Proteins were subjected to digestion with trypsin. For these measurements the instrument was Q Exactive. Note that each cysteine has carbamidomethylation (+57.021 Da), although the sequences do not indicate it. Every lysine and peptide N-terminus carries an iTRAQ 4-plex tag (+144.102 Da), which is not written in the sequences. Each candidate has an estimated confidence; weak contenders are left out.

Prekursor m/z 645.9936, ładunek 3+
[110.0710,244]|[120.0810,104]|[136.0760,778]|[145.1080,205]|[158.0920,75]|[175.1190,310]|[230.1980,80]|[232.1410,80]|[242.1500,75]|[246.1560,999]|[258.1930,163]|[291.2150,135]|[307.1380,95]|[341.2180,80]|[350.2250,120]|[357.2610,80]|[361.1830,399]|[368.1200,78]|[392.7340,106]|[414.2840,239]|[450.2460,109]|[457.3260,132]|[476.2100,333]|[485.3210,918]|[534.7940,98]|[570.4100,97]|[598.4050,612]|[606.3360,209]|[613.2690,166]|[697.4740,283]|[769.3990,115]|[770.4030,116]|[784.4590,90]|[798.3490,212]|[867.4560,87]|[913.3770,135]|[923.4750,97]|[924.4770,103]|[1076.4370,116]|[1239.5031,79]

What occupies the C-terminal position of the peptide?
R (arginine).

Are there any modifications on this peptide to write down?
Yes, the peptide carries deamidation on N13.

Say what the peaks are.
y1 = 175.1190; y2 = 246.1560; y3 = 361.1830; y4 = 476.2100; y5 = 613.2690; y5++ = 307.1380; y7 = 798.3490; y8 = 913.3770; y9 = 1076.4370; y10 = 1239.5031; b1 = 258.1930; b2 = 357.2610; b3 = 414.2840; b4 = 485.3210; b5 = 598.4050; b6 = 697.4740; y1-NH3 = 158.0920; a1 = 230.1980; a4 = 457.3260; a5 = 570.4100; internal GAI = 242.1500; internal VGAI = 341.2180; internal HN(+0.98)D = 368.1200; H immonium = 110.0710; Y immonium = 136.0760; cleaved tag = 145.1080

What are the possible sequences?
LVGAIVYYDGQHN(+0.98)DAR
ID confidence: 99%

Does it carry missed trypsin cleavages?
It has none.